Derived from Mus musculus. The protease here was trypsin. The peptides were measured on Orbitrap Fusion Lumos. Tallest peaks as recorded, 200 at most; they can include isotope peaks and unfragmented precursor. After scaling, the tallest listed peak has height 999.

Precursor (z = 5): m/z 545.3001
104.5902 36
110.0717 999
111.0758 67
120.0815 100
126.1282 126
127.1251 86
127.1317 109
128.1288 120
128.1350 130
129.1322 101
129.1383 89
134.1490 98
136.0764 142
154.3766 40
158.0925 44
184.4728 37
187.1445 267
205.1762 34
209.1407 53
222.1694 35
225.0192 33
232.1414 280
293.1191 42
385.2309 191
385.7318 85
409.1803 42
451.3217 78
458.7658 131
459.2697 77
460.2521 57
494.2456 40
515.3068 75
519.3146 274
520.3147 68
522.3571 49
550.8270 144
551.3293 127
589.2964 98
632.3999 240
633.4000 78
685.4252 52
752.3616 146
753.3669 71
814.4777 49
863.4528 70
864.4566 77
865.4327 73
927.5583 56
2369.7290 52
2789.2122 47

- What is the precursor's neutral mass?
  It is 2721.464 Da, since (m/z − 1.00728) × 5 gives that value.

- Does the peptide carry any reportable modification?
  Yes. Reportable: a TMTpro tag on the N-terminus.

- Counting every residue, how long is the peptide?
  It has 21 residues.

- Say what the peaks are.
  110.0717 [immonium H], 232.1414 [y2+], 519.3146 [b2+], 632.3999 [b3+], 385.2309 [b4++], 752.3616 [y6+], 550.8270 [b7++], 136.0764 [immonium Y], 458.7658 [b5++], 128.1350 [tag reporter], 551.3293 [b7++ isotope], 126.1282 [tag reporter], 128.1288 [tag reporter], 127.1317 [tag reporter], 129.1322 [tag reporter], 120.0815 [immonium F], 589.2964 [y5+], 134.1490 [tag reporter], 129.1383 [tag reporter], 127.1251 [tag reporter], 385.7318 [b4++ isotope], 633.4000 [b3+ isotope], 459.2697 [b5++ isotope], 515.3068 [b6++], 753.3669 [y6+ isotope], 520.3147 [b2+ isotope], 111.0758 [immonium H isotope], 460.2521 [y4+], 158.0925 [y1-NH3+]

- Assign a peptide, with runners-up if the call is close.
  (tmtpro)-VDLHFIALVHVDGHLYELDGR
Confidence: confident, 99%

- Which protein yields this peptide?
  Ubiquitin carboxyl-terminal hydrolase isozyme L3 (Uchl3, Q9JKB1), residues 166 to 186.